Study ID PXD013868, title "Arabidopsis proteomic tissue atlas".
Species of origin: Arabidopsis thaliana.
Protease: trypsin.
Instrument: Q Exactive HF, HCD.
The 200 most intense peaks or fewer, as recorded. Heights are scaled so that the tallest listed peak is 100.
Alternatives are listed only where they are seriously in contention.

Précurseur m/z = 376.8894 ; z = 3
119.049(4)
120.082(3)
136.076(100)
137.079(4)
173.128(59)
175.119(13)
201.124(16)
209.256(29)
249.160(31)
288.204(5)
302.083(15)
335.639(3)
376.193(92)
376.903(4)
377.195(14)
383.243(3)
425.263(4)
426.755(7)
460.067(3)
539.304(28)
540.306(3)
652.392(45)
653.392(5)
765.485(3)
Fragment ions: 175.12 -> y1 +R, 288.20 -> y2 +L, 425.26 -> y3 +H, 539.30 -> y4 +N, 652.39 -> y5 +L, 765.49 -> y6 +I, 383.24 -> y6²⁺, 426.76 -> y7²⁺ +S, 249.16 -> a2, 173.13 -> int LS-CO, 201.12 -> int LS, 136.08 -> imm Y, 137.08 -> imm Y isotope, 540.31 -> y4 isotope, 653.39 -> y5 isotope
Likeliest peptide: YLSILNHLR [low, 45%] or YLSLLNHLR [very low, 25%] or YISLLNHLR [very low, 25%]
These differ only by I and L, which have the same mass.
Observed mass: 1127.646 Da